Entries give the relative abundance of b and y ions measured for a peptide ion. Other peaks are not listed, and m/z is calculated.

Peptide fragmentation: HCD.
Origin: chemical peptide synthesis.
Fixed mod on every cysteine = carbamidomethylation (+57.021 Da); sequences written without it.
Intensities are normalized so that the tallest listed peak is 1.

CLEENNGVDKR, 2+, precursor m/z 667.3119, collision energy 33
175.119;0.34 y(1) | 274.122;0.73 b(2) | 303.214;1.00 y(2) | 403.165;0.42 b(3) | 418.241;0.20 y(3) | 530.755;0.16 y(9)++
532.207;0.10 b(4) | 574.331;0.25 y(5) | 587.297;0.13 y(10)++ | 688.374;0.22 y(6) | 802.417;0.36 y(7) | 931.459;0.59 y(8)
1060.502;1.00 y(9)

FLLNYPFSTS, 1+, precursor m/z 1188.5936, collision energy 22
488.287;0.04 b(4) | 538.251;1.00 y(5) | 651.350;0.31 b(5) | 701.314;0.21 y(6) | 748.403;0.03 b(6) | 815.357;0.10 y(7)
895.471;0.07 b(7) | 928.441;0.08 y(8) | 982.503;0.09 b(8) | 1083.551;0.10 b(9)

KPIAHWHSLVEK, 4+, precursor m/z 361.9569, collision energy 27
147.113;0.49 y(1) | 188.116;0.02 y(3)++ | 226.155;0.02 b(2) | 244.658;0.03 y(4)++ | 274.171;0.01 b(5)++ | 276.155;0.40 y(2)
288.174;0.02 y(5)++ | 290.829;0.03 b(7)+++ | 319.840;0.02 b(8)+++ | 339.239;0.04 b(3) | 345.851;0.02 y(8)+++ | 356.703;0.15 y(6)++
375.224;0.58 y(3) | 407.224;0.03 y(10)+++ | 410.276;0.06 b(4) | 433.572;0.36 b(11)+++ | 435.740;0.10 b(7)++ | 439.575;1.00 y(11)+++
449.743;0.18 y(7)++ | 479.256;0.16 b(8)++ | 488.308;0.16 y(4) | 518.272;0.45 y(8)++ | 535.798;0.09 b(9)++ | 547.335;0.02 b(5)
553.791;0.62 y(9)++ | 575.340;0.34 y(5) | 585.333;0.04 b(10)++ | 610.333;0.43 y(10)++ | 712.399;0.22 y(6) | 898.478;0.26 y(7)
1035.537;0.02 y(8)

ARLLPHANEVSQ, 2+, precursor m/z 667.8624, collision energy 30
147.076;0.16 y(1) | 228.146;0.02 b(2) | 234.108;0.17 y(2) | 333.177;0.02 y(3) | 341.230;0.02 b(3) | 344.716;0.07 b(6)++
380.235;0.07 b(7)++ | 437.256;0.20 b(8)++ | 454.314;0.38 b(4) | 501.778;1.00 b(9)++ | 551.312;0.52 b(10)++ | 576.262;0.01 y(5)
594.828;0.27 b(11)++ | 647.299;0.02 y(6) | 688.425;0.17 b(6) | 759.462;0.11 b(7) | 784.358;0.02 y(7) | 873.505;0.04 b(8)
881.411;0.13 y(8) | 1002.548;0.08 b(9) | 1101.616;0.09 b(10) | 1188.648;0.04 b(11)

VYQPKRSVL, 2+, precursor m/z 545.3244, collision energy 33
132.102;0.01 y(1) | 263.139;0.13 b(2) | 350.229;0.06 y(6)++ | 391.198;0.05 b(3) | 414.259;0.03 y(7)++ | 430.243;0.01 b(7)++
474.303;0.03 y(4) | 479.777;0.02 b(8)++ | 495.790;0.13 y(8)++ | 602.398;0.03 y(5) | 699.451;1.00 y(6) | 827.510;0.25 y(7)
859.478;0.01 b(7) | 990.573;0.06 y(8)

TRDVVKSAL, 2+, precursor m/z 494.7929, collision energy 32
132.102;0.17 y(1) | 203.139;0.18 y(2) | 258.156;0.02 b(2) | 290.171;0.07 y(3) | 350.211;0.02 b(6)++ | 373.183;0.33 b(3)
393.727;0.50 b(7)++ | 418.266;0.15 y(4) | 429.246;0.50 b(8)++ | 472.251;0.42 b(4) | 517.334;0.02 y(5) | 571.320;1.00 b(5)
616.403;0.02 y(6) | 699.415;0.78 b(6) | 786.447;0.07 b(7) | 857.484;0.03 b(8)